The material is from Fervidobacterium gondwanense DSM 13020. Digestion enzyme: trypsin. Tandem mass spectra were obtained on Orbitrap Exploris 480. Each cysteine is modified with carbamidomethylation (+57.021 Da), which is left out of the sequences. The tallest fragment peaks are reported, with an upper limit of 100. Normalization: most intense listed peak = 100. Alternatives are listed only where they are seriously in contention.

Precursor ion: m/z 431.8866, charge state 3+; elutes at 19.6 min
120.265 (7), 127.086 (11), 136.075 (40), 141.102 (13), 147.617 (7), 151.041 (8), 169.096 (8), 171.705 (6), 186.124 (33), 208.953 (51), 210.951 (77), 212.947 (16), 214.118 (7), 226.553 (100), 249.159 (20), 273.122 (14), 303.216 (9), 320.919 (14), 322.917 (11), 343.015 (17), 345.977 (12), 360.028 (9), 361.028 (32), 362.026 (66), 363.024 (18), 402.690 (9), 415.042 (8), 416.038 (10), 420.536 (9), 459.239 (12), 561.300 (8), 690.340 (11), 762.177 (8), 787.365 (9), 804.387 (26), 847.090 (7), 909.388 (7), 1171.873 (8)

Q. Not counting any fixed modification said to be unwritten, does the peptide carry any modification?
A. The answer is no.

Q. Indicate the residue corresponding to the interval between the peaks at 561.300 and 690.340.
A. A residue mass of 129.043, that of glutamate (E), matches the observed gap of 129.040.

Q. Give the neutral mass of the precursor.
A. Neutral mass = 3 × (m/z − 1.00728) = 1292.638 Da.

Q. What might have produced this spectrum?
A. NVYLNEEERK 99%

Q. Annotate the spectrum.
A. 136.08 immonium Y | 186.12 a2 | 804.39 y6 | 459.24 y7(2+) | 690.34 y5 | 787.37 y6-NH3 | 303.22 y2 | 402.69 y6(2+) | 561.30 y4 | 214.12 b2

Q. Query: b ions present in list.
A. b2.

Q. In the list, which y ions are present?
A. y2, y4, y5, y6 and y7.

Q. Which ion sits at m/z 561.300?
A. The ion at m/z 561.300 is y4, corresponding to the last 4 residues (EERK), charge 1+.